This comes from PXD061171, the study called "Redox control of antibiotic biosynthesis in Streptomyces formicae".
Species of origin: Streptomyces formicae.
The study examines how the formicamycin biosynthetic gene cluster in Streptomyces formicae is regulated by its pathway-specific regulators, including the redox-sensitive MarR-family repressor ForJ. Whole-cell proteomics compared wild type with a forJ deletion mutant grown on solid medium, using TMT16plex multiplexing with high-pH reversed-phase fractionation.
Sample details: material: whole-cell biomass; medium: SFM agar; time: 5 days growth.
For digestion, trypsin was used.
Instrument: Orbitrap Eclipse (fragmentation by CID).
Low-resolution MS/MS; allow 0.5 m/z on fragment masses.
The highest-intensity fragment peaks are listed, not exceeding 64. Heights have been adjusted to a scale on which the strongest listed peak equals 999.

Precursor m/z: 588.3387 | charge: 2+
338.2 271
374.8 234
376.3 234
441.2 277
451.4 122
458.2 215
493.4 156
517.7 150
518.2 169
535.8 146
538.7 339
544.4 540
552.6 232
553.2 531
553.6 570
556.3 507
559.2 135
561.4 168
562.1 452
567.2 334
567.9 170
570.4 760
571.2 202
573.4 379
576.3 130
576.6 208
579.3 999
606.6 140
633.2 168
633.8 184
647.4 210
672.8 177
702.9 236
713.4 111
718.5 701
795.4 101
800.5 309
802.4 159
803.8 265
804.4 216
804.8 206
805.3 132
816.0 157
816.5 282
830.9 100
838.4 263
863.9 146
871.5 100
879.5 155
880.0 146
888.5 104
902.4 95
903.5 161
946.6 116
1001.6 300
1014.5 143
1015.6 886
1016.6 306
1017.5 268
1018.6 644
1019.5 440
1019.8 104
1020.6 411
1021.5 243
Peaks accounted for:
m/z 458.2: y4
m/z 713.4: y7
m/z 800.5: y8
m/z 376.3: b1
m/z 576.3: b3
m/z 647.4: b4
m/z 718.5: b5
m/z 1001.6: b8
m/z 579.3: prec-H2O++
Candidate peptides:
* [TMTpro]-ASLAAPGER (0.99)
Mods: a TMTpro tag on the N-terminus
Calculated monoisotopic mass: 1174.6631 Da
Error: -0.2 ppm
Explained intensity: 18%
Protein: NACHT domain-containing protein (KY5_4494c, A0A291QD15)
Residues: 87-95
Measured neutral mass: 1174.663 Da
Order taken from the database: P6-E8